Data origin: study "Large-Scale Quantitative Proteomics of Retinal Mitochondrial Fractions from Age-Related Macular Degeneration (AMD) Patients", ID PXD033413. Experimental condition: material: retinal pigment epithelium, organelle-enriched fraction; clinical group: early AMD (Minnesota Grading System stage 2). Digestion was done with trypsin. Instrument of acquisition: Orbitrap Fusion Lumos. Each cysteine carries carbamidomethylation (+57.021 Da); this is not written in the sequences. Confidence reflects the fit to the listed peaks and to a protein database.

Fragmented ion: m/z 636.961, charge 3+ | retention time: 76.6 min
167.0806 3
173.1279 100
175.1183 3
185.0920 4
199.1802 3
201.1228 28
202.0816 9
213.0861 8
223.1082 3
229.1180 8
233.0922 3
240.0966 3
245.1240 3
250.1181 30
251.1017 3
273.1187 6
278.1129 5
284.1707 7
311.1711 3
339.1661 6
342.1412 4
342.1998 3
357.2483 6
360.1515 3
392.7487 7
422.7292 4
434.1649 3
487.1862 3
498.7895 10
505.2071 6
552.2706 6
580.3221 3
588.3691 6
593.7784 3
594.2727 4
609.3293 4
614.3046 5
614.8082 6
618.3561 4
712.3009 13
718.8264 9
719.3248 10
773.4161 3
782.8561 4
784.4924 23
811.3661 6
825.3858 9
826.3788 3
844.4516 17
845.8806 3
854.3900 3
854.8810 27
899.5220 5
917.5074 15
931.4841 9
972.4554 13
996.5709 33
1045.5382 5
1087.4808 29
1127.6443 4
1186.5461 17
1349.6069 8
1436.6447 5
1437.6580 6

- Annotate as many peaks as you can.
  284.1707 y2
552.2706 y4
712.3009 y5
825.3858 y6
972.4554 y7
1087.4808 y8
1186.5461 y9
593.7784 y9++
1349.6069 y10
1436.6447 y11
718.8264 y11++
782.8561 y13++
811.3661 y14++
854.8810 y15++
201.1228 b2
845.8806 y15-H2O++
173.1279 a2
202.0816 internal SGG
223.1082 internal SY-CO
233.0922 internal SY-H2O
251.1017 internal SY
273.1187 internal SGGA
719.3248 y11++ M+1
1437.6580 y11 M+1

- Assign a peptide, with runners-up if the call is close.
  SLSGGASYVDFLCHMHK (secure, 99%)

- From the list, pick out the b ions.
  b2.

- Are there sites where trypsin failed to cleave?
  There are none.

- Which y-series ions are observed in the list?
  y2, y4, y5, y6, y7, y8, y9, y10, y11, y13, y14 and y15.

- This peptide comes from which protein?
  Protein transport protein Sec24C (SEC24C, P53992), residues 1071 to 1087.